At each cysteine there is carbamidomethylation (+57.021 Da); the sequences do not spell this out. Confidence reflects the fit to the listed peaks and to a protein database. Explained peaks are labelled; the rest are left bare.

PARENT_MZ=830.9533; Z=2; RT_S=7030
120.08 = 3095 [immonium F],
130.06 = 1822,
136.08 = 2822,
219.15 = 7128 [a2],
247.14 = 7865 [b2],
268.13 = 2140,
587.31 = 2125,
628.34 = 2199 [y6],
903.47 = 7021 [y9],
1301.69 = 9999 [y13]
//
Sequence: VFIPSTIGAFGPTTPR, 0.90
Precursor mass error: -3.8 ppm | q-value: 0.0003 | From protein: L-threonine 3-dehydrogenase, mitochondrial (CELE_F08F3.4, Q22945) | Taxon: Caenorhabditis elegans | Observed mass: 1659.892 Da | Order taken from the database: V1-F2, P4-I7, G8-F10, G11-R16

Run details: The sample analysed here came from Caenorhabditis elegans. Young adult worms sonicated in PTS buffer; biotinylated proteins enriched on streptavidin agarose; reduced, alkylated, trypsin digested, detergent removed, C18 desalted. Conditions of this sample: material: whole animals, neuronal proteins labelled by TurboID; genotype: pkc-1(nj3) loss of function; pan-neuronal TurboID; time: young adult; extract: streptavidin-enriched proteins, total peptides. Digestion was done with trypsin. Acquired on Q Exactive HF with HCD.